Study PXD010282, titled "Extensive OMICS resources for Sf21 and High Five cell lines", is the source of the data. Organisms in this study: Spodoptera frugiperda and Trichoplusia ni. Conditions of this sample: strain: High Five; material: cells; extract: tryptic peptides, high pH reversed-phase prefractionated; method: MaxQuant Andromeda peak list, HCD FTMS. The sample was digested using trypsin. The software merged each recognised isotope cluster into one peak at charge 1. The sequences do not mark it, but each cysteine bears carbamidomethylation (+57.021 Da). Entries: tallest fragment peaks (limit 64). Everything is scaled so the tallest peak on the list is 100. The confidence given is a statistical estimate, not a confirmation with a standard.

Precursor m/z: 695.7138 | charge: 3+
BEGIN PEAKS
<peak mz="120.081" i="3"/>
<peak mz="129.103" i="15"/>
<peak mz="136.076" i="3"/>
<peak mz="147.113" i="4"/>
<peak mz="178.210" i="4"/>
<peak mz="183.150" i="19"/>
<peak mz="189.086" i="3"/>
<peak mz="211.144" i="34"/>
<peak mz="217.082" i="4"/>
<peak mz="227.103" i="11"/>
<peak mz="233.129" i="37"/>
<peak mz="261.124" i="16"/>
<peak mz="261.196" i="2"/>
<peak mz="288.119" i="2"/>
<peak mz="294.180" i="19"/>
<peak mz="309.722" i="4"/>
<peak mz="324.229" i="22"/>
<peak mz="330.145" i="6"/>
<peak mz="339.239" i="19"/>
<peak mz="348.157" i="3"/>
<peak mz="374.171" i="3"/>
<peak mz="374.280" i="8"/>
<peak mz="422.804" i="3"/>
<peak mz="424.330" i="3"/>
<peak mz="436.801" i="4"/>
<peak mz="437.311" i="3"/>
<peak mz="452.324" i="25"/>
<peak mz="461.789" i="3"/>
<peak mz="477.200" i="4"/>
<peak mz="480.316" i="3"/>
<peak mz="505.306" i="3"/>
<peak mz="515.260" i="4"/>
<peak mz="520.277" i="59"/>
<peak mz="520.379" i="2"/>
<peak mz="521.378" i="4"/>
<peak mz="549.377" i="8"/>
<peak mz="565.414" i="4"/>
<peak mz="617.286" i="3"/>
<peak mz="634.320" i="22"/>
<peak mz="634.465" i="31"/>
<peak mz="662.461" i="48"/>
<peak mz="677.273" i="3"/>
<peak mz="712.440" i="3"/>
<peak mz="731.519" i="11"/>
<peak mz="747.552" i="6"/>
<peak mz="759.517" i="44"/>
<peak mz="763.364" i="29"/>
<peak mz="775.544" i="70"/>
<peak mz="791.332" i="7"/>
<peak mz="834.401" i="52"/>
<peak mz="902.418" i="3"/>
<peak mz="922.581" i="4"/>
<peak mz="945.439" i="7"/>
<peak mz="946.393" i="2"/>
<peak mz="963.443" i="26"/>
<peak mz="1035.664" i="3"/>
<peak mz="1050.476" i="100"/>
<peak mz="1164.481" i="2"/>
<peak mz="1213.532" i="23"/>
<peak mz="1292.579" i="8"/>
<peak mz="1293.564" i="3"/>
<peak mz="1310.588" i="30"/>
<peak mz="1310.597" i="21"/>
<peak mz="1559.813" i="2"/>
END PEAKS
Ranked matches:
#1 LPLKPIIPYSEAENPEFK - 99%
Modified residues: none | Formula: C99H153N21O28 | Calculated monoisotopic mass: 2084.1194 Da | Explained intensity: 84% | Bond coverage: 15 of 17 | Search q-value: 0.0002 | Source protein: 28S ribosomal protein S30, mitochondrial (LOC113503435, A0A7E5WKH0) | Position in protein: 252-269 | Protein's organism: Trichoplusia ni | Residues whose order the peaks leave open: L1-P2, P15-E16
Assigned peaks: 147.113 -> y1, 294.180 -> y2, 520.277 -> y4, 634.320 -> y5, 763.364 -> y6, 834.401 -> y7, 963.443 -> y8, 1050.476 -> y9, 1213.532 -> y10, 1310.588 -> y11, 211.144 -> b2, 324.229 -> b3, 452.324 -> b4, 549.377 -> b5, 662.461 -> b6, 775.544 -> b7, 436.801 -> b8(2+), 1035.664 -> b9, 129.103 -> y1-18, 945.439 -> y8-18, 1292.579 -> y11-18, 1293.564 -> y11-17, 183.150 -> a2, 424.330 -> a4, 521.378 -> a5, 634.465 -> a6, 747.552 -> a7, 189.086 -> int SE-28, 217.082 -> int SE, 227.103 -> int PE, 233.129 -> int PY-28, 261.124 -> int PY, 288.119 -> int SEA, 330.145 -> int PYS-18, 339.239 -> int PLK, 348.157 -> int PYS, 374.171 -> int PEF, 477.200 -> int PYSE, 120.081 -> immonium F, 136.076 -> immonium Y